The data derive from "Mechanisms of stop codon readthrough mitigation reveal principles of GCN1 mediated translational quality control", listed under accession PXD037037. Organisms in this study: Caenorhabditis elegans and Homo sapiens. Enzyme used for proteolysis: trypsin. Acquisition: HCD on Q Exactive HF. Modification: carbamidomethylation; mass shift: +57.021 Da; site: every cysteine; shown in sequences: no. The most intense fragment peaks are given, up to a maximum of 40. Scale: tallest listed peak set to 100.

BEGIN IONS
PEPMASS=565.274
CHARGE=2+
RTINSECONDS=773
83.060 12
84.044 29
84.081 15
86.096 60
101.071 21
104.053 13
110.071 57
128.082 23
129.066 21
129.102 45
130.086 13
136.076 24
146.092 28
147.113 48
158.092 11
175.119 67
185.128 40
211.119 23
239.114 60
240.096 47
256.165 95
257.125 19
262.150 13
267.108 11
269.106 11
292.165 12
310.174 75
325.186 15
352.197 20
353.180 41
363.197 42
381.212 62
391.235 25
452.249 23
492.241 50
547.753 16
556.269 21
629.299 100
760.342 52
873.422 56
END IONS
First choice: QQLMHETSR
Certainty: near certain, 99%
Elemental formula: C45H76N16O16S
Calculated mass: 1128.5346 Da
Intensity explained: 56%
Protein's organism: Homo sapiens
Neutral mass: 1128.533 Da
Order taken from the database: none
Assignments: 629.299: y5 | 175.119: y1 | 86.096: L/I immonium | 239.114: b2-H2O | 110.071: H immonium | 873.422: y7 | 760.342: y6 | 492.241: y4 | 240.096: b2-NH3 | 363.197: y3 | 353.180: b3-NH3 | 84.044: E-H2O immonium | 101.071: a1 | 556.269: p-H2O++ | 352.197: b3-H2O | 257.125: b2 | 262.150: y2 | 104.053: M immonium | 158.092: y1-NH3 | 267.108: internal HE | 269.106: internal MH